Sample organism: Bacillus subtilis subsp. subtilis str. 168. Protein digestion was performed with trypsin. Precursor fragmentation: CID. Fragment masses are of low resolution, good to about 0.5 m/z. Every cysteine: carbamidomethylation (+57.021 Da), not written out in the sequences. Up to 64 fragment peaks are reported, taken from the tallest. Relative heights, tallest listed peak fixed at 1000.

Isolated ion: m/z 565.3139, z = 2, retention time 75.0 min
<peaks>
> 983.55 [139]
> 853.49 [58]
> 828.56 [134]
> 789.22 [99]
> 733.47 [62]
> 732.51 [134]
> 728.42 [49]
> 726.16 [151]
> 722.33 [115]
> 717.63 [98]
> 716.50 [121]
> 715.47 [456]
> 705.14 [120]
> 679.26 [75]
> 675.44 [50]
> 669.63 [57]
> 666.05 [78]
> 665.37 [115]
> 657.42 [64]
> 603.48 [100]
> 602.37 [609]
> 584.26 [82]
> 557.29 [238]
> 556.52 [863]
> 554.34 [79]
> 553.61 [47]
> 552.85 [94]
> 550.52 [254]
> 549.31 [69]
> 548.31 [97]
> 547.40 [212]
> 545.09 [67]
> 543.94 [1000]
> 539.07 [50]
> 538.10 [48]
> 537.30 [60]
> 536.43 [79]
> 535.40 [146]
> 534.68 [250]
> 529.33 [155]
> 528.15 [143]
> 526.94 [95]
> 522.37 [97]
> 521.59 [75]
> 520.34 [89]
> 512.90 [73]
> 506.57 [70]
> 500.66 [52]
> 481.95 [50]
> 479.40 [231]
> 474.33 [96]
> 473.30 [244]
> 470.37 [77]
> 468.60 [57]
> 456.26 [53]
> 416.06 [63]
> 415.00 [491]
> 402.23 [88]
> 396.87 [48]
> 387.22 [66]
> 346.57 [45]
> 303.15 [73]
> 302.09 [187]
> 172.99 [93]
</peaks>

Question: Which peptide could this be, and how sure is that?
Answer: {"(carb)-EELIEAVRK": "90%"}

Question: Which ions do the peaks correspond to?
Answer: y3 402.23, y4 473.30, y5 602.37, y6 715.47, y7 828.56, y7++ 415.00, y8++ 479.40, b1 172.99, b2 302.09, b4 528.15, b5 657.42, b6 728.42, b8 983.55, y4-NH3 456.26, a3 387.22, precursor-H2O++ 556.52, y4 13C 474.33, y5 13C 603.48, y6 13C 716.50

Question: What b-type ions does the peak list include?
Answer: b1, b2, b4, b5, b6 and b8.

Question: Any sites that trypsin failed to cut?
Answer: Missed after R8; count 1.

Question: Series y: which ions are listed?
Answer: y3, y4, y5, y6, y7 and y8.